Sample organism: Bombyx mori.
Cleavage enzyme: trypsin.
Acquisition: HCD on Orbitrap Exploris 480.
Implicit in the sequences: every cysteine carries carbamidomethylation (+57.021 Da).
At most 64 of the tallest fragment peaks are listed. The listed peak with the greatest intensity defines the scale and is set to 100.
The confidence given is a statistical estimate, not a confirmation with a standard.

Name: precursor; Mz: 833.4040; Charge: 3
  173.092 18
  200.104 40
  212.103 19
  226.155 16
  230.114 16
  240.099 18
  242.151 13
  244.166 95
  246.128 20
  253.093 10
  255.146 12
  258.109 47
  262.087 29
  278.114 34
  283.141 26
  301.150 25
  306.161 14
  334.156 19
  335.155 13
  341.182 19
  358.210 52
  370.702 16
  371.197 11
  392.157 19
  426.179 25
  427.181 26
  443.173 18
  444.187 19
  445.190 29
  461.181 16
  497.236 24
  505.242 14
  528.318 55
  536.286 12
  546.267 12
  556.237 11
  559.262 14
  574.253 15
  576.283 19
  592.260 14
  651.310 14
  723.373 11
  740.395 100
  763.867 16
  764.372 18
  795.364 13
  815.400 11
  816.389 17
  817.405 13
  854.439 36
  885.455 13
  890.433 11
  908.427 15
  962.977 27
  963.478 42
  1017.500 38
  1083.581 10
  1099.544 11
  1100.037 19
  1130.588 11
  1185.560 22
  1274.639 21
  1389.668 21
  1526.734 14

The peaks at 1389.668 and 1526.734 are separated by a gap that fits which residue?
Observed difference: 137.066. Matching residue: histidine (H). Residue mass: 137.059.

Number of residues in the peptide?
24 residues in total.

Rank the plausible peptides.
AGATCIGVIEHDGSIYNPDGINPK
Assignment confidence: 99%

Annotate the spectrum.
int(AT) (173.092); b3+ (200.104); int(NP) (212.103); y2-H2O+ (226.155); int(GAT) (230.114); y2+ (244.166); int(HD) (253.093); int(TC) (262.087); int(YN) (278.114); b4-H2O+ (283.141); b4+ (301.150); y3-NH3+ (341.182); y3+ (358.210); y7++ (370.702); b5-H2O+ (443.173); b5+ (461.181); int(PDGIN) (497.236); y5+ (528.318); b11-H2O++ (546.267); y7-NH3+ (723.373); y7+ (740.395); y14++ (763.867); y14++ isotope (764.372); y8+ (854.439); y18++ (962.977); y18++ isotope (963.478); y9+ (1017.500); y20++ (1099.544); y20++ isotope (1100.037); y10+ (1130.588); y12+ (1274.639); y13+ (1389.668); y14+ (1526.734)

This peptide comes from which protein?
glutamate dehydrogenase [NAD(P)(+)] (692939, Q2F5R4), residues 319 to 342.

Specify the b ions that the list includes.
b3, b4 and b5.